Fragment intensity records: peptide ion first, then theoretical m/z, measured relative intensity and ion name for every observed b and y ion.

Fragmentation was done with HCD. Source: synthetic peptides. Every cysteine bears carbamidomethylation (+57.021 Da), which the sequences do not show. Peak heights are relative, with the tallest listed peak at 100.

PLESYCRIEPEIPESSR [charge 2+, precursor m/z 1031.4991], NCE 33
175.119[29] [y1]
211.144[16] [b2]
262.151[6] [y2]
340.187[16] [b3]
349.183[47] [y3]
427.219[10] [b4]
478.226[2] [y4]
575.278[51] [y5]
656.846[2] [y11²⁺]
687.822[6] [b11²⁺]
688.362[61] [y6]
750.313[2] [b6]
792.890[2] [b13²⁺]
818.393[2] [y13²⁺]
861.909[63] [y14²⁺]
906.414[16] [b7]
914.458[100] [y8]
982.973[3] [y16²⁺]
1019.498[3] [b8]
1043.500[19] [y9]
1148.541[52] [b9]
1156.584[17] [y10]
1374.636[38] [b11]
1487.720[23] [b12]
1713.815[7] [b14]

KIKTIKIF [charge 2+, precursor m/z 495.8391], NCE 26
166.086[20] [y1]
242.186[10] [b2]
279.170[21] [y2]
356.758[9] [b6²⁺]
370.281[4] [b3]
375.250[4] [y6²⁺]
407.265[5] [y3]
413.300[100] [b7²⁺]
431.792[3] [y7²⁺]
471.329[4] [b4]
520.349[2] [y4]
584.413[15] [b5]
621.397[7] [y5]
712.508[17] [b6]
749.492[22] [y6]
825.592[6] [b7]
862.576[11] [y7]

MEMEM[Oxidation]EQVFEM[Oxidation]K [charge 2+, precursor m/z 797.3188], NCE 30
147.113[8] [y1]
261.090[100] [b2]
294.148[31] [y2]
392.131[14] [b3]
423.191[19] [y3]
521.173[7] [b4]
570.259[49] [y4]
667.277[6] [y10²⁺]
668.209[4] [b5]
669.328[23] [y5]
797.386[27] [y6]
925.310[6] [b7]
926.429[18] [y7]
1024.378[4] [b8]
1073.464[19] [y8]
1202.507[12] [y9]
1333.547[10] [y10]

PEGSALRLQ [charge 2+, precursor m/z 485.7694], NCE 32
147.076[3] [y1]
227.103[25] [b2]
260.160[1] [y2]
284.124[5] [b3]
356.193[3] [b7²⁺]
371.156[2] [b4]
412.735[1] [b8²⁺]
416.262[3] [y3]
442.193[1] [b5]
529.346[6] [y4]
555.277[1] [b6]
600.383[8] [y5]
687.415[9] [y6]
711.378[1] [b7]
744.436[100] [y7]
824.462[1] [b8]
873.479[72] [y8]

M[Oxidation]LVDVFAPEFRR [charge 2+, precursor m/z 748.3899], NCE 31
175.119[16] [y1]
261.127[14] [b2]
360.195[13] [b3]
388.214[3] [y6²⁺]
461.748[5] [y7²⁺]
475.222[12] [b4]
478.288[12] [y3]
511.283[100] [y8²⁺]
568.796[7] [y9²⁺]
574.291[6] [b5]
618.330[6] [y10²⁺]
674.872[8] [y11²⁺]
704.384[17] [y5]
721.359[1] [b6]
775.421[10] [y6]
922.489[15] [y7]
1021.558[6] [y8]
1136.585[9] [y9]
1235.653[4] [y10]
1321.661[3] [b11]

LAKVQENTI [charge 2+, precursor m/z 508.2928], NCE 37
132.102[100] [y1]
185.128[58] [b2]
233.150[88] [y2]
313.223[26] [b3]
335.200[4] [b6²⁺]
347.193[4] [y3]
392.222[6] [b7²⁺]
412.292[76] [b4]
442.745[6] [b8²⁺]
540.350[32] [b5]
604.294[4] [y5]
669.393[35] [b6]
783.436[27] [b7]
831.457[21] [y7]
884.484[16] [b8]
902.494[13] [y8]

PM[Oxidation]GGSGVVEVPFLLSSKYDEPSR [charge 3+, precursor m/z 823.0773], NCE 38
175.119[41] [y1]
245.095[37] [b2]
302.117[11] [b3]
359.138[10] [b4]
359.204[83] [y3]
446.170[12] [b5]
488.246[100] [y4]
491.235[11] [y8²⁺]
602.260[54] [b7]
603.273[42] [y5]
647.836[11] [y11²⁺]
701.329[38] [b8]
766.337[65] [y6]
769.896[29] [y13²⁺]
819.430[11] [y14²⁺]
830.371[51] [b9]
894.432[20] [y7]
929.440[25] [b10]
981.464[38] [y8]
1068.496[75] [y9]
1173.561[11] [b12]
1181.580[52] [y10]
1294.664[23] [y11]
1441.732[19] [y12]
1538.785[63] [y13]

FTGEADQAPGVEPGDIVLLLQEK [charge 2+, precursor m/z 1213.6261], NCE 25
404.214[5] [y3]
506.225[4] [b5]
517.298[8] [y4]
621.251[5] [b6]
630.382[10] [y5]
743.466[6] [y6]
749.310[9] [b7]
803.956[8] [y15²⁺]
820.347[51] [b8]
839.475[4] [y16²⁺]
1073.490[13] [b11]
1089.568[5] [y21²⁺]
1202.532[12] [b12]
1224.720[34] [y11]
1353.762[26] [y12]
1509.852[4] [y14]
1606.905[100] [y15]
1677.942[12] [y16]